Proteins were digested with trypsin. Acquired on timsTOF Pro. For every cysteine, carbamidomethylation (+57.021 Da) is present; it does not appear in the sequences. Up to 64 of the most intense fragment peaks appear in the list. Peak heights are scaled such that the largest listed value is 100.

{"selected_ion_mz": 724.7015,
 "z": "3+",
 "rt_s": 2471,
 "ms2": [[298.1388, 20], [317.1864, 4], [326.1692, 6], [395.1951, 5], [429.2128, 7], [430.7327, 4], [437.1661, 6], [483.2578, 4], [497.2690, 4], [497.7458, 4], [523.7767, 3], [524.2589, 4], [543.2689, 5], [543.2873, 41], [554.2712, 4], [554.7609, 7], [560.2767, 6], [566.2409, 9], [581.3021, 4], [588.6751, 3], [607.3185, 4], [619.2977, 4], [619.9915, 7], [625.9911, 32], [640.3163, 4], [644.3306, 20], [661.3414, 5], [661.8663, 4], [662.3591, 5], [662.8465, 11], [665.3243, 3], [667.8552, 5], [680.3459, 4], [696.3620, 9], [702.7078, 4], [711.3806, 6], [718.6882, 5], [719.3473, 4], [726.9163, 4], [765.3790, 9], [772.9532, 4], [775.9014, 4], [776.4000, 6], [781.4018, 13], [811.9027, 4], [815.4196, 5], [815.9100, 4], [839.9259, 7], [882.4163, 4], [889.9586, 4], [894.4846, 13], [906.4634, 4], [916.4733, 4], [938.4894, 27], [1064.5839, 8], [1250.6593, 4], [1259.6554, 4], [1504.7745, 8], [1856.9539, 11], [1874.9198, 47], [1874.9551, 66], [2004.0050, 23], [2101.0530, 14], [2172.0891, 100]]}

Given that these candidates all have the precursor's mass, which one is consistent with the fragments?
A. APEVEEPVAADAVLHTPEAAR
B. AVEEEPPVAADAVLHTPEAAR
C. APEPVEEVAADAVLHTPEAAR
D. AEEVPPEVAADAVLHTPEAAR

Choice C, APEPVEEVAADAVLHTPEAAR. How many b and y ions match? 13 for A, 10 for B, 15 for C and 10 for D.

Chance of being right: 0.99
Fragment assignments: 298.1388 b3, 326.1692 internal EPV, 395.1951 b4, 429.2128 y4-17, 497.2690 y9^2, 543.2873 y5, 581.3021 y11-18^2, 644.3306 y6, 661.3414 y13^2, 718.6882 precursor-18^3, 781.4018 y7, 815.4196 b16^2, 839.9259 y16^2, 894.4846 y8, 1064.5839 y10, 1250.6593 y12, 1856.9539 y18-18, 1874.9551 y18, 2004.0050 y19, 2101.0530 y20, 2172.0891 precursor